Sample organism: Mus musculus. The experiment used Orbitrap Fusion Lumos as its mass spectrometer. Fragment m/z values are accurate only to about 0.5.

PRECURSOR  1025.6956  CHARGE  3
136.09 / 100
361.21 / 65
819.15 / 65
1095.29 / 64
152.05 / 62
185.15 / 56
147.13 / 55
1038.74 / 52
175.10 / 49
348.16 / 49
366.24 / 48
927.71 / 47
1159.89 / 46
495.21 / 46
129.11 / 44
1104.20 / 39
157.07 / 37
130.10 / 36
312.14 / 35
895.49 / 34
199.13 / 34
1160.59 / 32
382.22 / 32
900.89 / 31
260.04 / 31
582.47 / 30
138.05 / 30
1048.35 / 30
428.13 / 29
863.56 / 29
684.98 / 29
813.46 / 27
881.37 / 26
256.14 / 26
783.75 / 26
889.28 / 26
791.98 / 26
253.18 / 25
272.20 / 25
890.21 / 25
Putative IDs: no confident match
Neutral mass: 3074.065 Da